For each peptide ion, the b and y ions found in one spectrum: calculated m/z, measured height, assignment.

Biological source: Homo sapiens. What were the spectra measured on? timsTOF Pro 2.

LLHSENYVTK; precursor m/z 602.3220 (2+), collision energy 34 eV
580.309: 8 b5
624.335: 51 y5
753.378: 75 y6
840.410: 100 y7
857.415: 60 b7
956.484: 68 b8
977.469: 61 y8

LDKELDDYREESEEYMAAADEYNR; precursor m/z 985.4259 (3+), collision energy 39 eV
452.225: 32 y3
486.256: 90 b4
581.268: 70 y4
599.340: 31 b5
696.295: 55 y5
703.825: 57 b11 2+
714.367: 49 b6
747.341: 31 b12 2+
767.332: 51 y6
829.394: 46 b7
838.369: 34 y7
876.384: 31 b14 2+
903.860: 58 y15 2+
909.406: 51 y8
957.916: 23 b15 2+
981.910: 39 y16 2+
1023.436: 26 b16 2+
1040.447: 37 y9
1058.954: 100 b17 2+
1063.442: 79 y17 2+
1094.473: 67 b18 2+
1120.955: 27 y18 2+
1178.469: 35 y19 2+
1187.505: 70 b20 2+
1203.510: 27 y10
1235.011: 6 y20 2+
1252.026: 43 b21 2+
1299.532: 34 y21 2+
1332.552: 23 y11
1406.643: 5 b11
1493.675: 26 b12

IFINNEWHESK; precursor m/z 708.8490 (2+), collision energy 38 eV
261.160: 54 b2
363.187: 62 y3
374.244: 100 b3
488.287: 25 b4
500.246: 58 y4
602.330: 24 b5
686.326: 34 y5
815.368: 59 y6
917.452: 5 b7
929.411: 44 y7
1043.454: 31 y8
1054.510: 29 b8
1156.538: 29 y9
1183.553: 25 b9
1303.607: 64 y10

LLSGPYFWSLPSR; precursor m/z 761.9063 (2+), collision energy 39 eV
314.207: 30 b3
359.204: 100 y3
371.229: 34 b4
472.288: 68 y4
559.320: 46 y5
631.345: 28 b6
745.399: 99 y6
778.413: 43 b7
892.468: 98 y7
964.493: 23 b8
1051.525: 26 b9
1055.531: 12 y8
1152.584: 33 y9
1209.605: 19 y10
1296.637: 14 y11

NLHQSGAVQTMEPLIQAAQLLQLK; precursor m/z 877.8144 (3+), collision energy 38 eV
388.255: 30 y3
468.238: 39 b9 2+
493.252: 36 b4
501.340: 20 y4
506.811: 61 y9 2+
518.762: 44 b10 2+
563.353: 33 y10 2+
580.284: 56 b5
614.424: 14 y5
637.305: 24 b6
648.804: 45 b12 2+
668.422: 100 y12 2+
697.330: 34 b13 2+
708.342: 31 b7
732.943: 53 y13 2+
742.482: 42 y6
753.872: 35 b14 2+
807.411: 62 b8
810.414: 44 b15 2+
813.519: 69 y7
874.443: 39 b16 2+
884.556: 49 y8
909.962: 26 b17 2+
935.469: 49 b9
1009.510: 34 b19 2+
1012.615: 63 y9
1036.517: 11 b10
1066.052: 23 b20 2+
1122.594: 39 b21 2+
1125.699: 20 y10
1167.557: 20 b11
1186.623: 27 b22 2+
1238.783: 17 y11
1296.600: 42 b12
1335.836: 41 y12
1464.878: 18 y13